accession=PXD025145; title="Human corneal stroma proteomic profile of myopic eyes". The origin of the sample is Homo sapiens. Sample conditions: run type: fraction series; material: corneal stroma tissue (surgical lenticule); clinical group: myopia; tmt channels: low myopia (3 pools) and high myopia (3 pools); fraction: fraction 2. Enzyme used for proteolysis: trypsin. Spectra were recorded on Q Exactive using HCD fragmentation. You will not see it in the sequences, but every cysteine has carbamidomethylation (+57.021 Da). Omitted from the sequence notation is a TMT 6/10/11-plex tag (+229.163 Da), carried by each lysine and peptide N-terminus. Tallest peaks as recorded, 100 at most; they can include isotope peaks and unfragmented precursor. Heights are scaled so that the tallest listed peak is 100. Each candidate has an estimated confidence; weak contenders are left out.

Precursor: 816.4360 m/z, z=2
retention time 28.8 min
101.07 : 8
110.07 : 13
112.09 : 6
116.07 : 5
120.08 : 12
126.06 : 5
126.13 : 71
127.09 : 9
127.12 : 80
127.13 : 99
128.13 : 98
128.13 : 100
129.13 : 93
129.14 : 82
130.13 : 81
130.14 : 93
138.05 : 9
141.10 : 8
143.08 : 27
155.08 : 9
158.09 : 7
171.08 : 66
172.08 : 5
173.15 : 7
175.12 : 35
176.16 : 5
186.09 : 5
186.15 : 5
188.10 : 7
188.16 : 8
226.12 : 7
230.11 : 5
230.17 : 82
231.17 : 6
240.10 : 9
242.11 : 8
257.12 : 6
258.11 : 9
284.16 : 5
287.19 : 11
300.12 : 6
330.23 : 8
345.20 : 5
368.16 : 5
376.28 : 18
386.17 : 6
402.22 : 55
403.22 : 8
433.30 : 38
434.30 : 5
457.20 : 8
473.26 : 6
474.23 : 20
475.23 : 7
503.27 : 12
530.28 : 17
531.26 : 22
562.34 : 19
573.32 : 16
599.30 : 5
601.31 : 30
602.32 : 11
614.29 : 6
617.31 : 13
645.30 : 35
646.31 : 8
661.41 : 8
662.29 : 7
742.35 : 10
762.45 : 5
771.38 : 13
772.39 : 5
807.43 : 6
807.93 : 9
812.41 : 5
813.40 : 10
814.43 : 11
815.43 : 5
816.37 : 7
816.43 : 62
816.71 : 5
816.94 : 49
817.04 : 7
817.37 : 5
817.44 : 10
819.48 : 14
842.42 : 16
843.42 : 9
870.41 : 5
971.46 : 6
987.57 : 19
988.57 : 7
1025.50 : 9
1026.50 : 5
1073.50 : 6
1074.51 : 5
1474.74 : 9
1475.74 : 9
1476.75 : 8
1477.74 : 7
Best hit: GDENPAGTVEGK
ID confidence: confident
PTMs: only the fixed ones | Formula: C63[13C]8H116N16[15N]2O25 | Mass error: +0.4 ppm | Cleavages seen: 11 of 11 | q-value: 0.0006 | Protein match: C-type lectin domain family 11 member A (CLEC11A, Q9Y240) | Residues: 62-73
Assigned peaks:
128.13: reporter ion
127.13: reporter ion
128.13: reporter ion
130.14: reporter ion
129.13: reporter ion
129.14: reporter ion
230.17: intact tag
130.13: reporter ion
127.12: reporter ion
126.13: reporter ion
816.43: precursor^2
402.22: b2
816.94: precursor^2 iso1
433.30: y2
645.30: b4
531.26: b3
987.57: y8
562.34: y3
376.28: y1
842.42: a7
819.48: y6
617.31: a4
503.27: a3
287.19: b1
742.35: b5
813.40: b6
817.44: precursor^2 iso2
843.42: a7 iso1
807.93: precursor-17^2
661.41: y4
646.31: b4 iso1
403.22: b2 iso1
988.57: y8 iso1
226.12: int PAG
231.17: intact tag iso1
971.46: b8
807.43: precursor-18^2
870.41: b7
230.11: int AGT
434.30: y2 iso1
762.45: y5